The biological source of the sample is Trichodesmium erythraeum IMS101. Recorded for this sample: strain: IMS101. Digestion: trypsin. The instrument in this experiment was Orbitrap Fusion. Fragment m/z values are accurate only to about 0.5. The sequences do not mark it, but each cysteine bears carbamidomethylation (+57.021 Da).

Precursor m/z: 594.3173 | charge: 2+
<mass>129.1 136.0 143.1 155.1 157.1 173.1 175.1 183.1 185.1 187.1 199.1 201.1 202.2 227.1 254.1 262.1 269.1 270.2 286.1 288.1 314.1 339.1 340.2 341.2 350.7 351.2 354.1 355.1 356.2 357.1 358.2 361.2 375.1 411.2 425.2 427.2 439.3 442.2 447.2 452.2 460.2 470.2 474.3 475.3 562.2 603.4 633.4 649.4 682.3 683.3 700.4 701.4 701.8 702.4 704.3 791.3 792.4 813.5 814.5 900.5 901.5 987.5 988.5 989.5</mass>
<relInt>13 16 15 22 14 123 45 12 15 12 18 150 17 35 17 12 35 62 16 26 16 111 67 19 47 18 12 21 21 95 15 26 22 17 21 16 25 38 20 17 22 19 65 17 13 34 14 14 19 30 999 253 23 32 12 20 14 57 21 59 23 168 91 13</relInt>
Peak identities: y1 = 175.1, y3 = 361.2, y4 = 474.3, y5 = 603.4, y6 = 700.4, y6^2 = 350.7, y7 = 813.5, y8 = 900.5, y9 = 987.5, b2 = 201.1, b3 = 288.1, b4 = 375.1, y6-NH3 = 683.3, b3-H2O = 270.2, b4-H2O = 357.1, a2 = 173.1, a5 = 460.2, b4-H2O iso1 = 358.2, y4 iso1 = 475.3, y6 iso1 = 701.4, y7 iso1 = 814.5, y8 iso1 = 901.5, y9 iso1 = 988.5
Candidates, best first:
* AESSIPEIVSR - 99%
Precursor mass error: +0.6 ppm
Intensity explained: 73%
Taxon: Trichodesmium erythraeum
Measured neutral mass: 1186.620 Da
Residues the ladder does not order: A1-E2, V9-S10